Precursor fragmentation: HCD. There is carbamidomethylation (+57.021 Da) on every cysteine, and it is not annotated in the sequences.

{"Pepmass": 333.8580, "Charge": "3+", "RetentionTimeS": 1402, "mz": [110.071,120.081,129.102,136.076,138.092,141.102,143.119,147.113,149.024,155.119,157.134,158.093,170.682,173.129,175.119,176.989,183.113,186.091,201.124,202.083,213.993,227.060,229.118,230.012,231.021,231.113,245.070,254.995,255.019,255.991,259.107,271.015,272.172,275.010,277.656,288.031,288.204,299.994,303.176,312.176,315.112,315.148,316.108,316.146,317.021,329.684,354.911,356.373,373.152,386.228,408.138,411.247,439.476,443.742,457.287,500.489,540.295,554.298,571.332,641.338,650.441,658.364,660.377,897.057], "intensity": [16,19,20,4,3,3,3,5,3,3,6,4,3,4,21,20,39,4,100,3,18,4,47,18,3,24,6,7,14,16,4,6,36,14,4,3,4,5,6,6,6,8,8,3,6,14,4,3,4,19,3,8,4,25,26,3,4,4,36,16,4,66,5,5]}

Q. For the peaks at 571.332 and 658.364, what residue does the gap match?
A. The interval measures 87.032 and matches serine (S), residue mass 87.032.

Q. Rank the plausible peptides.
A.
1. LDLSNGKPR [confident, 99%]

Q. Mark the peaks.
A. y1-NH3+ (158.093), y1+ (175.119), a2+ (201.124), internal SN (202.083), b2+ (229.118), y2+ (272.172), y5-NH3++ (277.656), y6++ (329.684), y7++ (386.228), y8++ (443.742), y4+ (457.287), y5+ (571.332), y6-NH3+ (641.338), y6+ (658.364)